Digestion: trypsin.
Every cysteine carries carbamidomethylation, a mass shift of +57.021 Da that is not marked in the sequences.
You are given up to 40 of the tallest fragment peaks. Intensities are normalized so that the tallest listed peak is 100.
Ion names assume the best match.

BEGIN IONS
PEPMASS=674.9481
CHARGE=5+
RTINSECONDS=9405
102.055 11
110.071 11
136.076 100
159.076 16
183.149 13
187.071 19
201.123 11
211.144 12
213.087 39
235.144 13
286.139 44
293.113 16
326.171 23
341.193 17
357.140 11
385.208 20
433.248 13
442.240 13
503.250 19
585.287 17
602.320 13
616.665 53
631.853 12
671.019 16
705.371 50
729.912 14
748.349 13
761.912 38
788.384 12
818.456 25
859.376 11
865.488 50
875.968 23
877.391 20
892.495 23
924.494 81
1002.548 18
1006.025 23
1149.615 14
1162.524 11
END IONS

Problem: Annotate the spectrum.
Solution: 341.193 (y3) | 442.240 (y4) | 865.488 (y8) | 433.248 (y8++) | 1002.548 (y9) | 705.371 (y12++) | 761.912 (y13++) | 818.456 (y14++) | 875.968 (y15++) | 924.494 (y16++) | 616.665 (y16+++) | 1006.025 (y17++) | 671.019 (y17+++) | 159.076 (b2) | 585.287 (b6) | 748.349 (b7) | 877.391 (b8) | 1162.524 (b11) | 357.140 (b4-H2O) | 859.376 (b8-H2O) | 183.149 (internal-PI-CO) | 187.071 (internal-GE) | 201.123 (internal-VT) | 211.144 (internal-PI) | 213.087 (internal-PD) | 286.139 (internal-EVG) | 293.113 (internal-YE) | 326.171 (internal-PDI) | 385.208 (internal-VGEV) | 503.250 (internal-EPIY) | 602.320 (internal-PIYEV) | 102.055 (imm(E)) | 110.071 (imm(H)) | 136.076 (imm(Y))

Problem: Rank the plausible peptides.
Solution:
* ASSEPIYEVGEVVYPDIIMIYHPQVVTHGK, 99%

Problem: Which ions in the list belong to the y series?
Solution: y3, y4, y8, y9, y12, y13, y14, y15, y16 and y17.

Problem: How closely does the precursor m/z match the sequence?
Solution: Calculation gives m/z 674.9464, hence an error of +2.5 ppm.

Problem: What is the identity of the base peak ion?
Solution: For m/z 136.076, the assignment is imm(Y): the immonium ion of tyrosine.